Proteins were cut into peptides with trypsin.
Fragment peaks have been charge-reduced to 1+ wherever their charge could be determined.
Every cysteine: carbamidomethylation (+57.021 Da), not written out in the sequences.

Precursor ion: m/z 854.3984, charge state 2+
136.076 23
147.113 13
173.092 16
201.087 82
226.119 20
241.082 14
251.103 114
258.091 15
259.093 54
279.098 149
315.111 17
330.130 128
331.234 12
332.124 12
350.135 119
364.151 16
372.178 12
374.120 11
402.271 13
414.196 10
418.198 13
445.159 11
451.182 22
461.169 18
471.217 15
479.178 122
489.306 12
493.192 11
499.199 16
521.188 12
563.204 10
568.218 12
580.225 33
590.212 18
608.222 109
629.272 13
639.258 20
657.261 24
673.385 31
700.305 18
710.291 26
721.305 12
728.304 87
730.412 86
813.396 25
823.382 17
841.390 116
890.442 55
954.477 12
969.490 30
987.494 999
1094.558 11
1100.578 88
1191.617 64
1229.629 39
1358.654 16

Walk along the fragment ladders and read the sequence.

For precursor m/z 854.3984 and charge 2+: neutral mass 1706.782 Da.

y-ion series, C-terminus onward, starting at 19.018 (water plus a proton):
y1 147.113: +128.095 = K
y3 331.234: +184.121 = a gap that fits A + L/I (order open)
y4 402.271: +71.037 = A
y5 489.306: +87.035 = S
y7 673.385: +184.079 = a gap that fits P + S (order open)
y8 730.412: +57.027 = G
y9 890.442: +160.030 = C(+57.02)
y10 987.494: +97.052 = P
y11 1100.578: +113.084 = L/I
y12 1229.629: +129.051 = E
y13 1358.654: +129.025 = E
What is left from the last y ion to MH+: 349.14 = a gap that fits W + Y (order open)

Reading from the N-terminal end, the b series starts at a proton (1.007):
b2 279.098: +278.091 = a gap that fits D + Y, or F + M, or M + M(+15.99) (order open)
b3 350.135: +71.037 = A
b4 479.178: +129.043 = E
b5 608.222: +129.044 = E
b6 721.305: +113.083 = L/I

Partial sequence: [278.091 Da]AEELPCG[184.079 Da]SA[184.121 Da]K. Any L could be I.

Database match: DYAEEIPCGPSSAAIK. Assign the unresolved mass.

- DY: calculated 278.090, observed 278.091
- PS: calculated 184.085, observed 184.079
- AI: calculated 184.121, observed 184.121
The peptide's calculated mass is 1706.782 Da.

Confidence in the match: high
Identified fragments: 147.11 (y1) | 331.23 (y3) | 402.27 (y4) | 489.31 (y5) | 673.39 (y7) | 730.41 (y8) | 890.44 (y9) | 987.49 (y10) | 1100.58 (y11) | 1229.63 (y12) | 1358.65 (y13) | 279.10 (b2) | 350.14 (b3) | 479.18 (b4) | 608.22 (b5) | 721.31 (b6) | 969.49 (y10-H2O) | 332.12 (b3-H2O) | 461.17 (b4-H2O) | 590.21 (b5-H2O) | 251.10 (a2) | 451.18 (a4) | 580.23 (a5) | 173.09 (int AE-CO) | 201.09 (int AE) | 241.08 (int EE-H2O) | 258.09 (int PC) | 259.09 (int EE) | 315.11 (int PCG) | 330.13 (int AEE) | 364.15 (int YAE) | 372.18 (int EEI) | 414.20 (int PSSAA) | 493.19 (int YAEE) | 499.20 (int PCGPS) | 136.08 (imm. Y)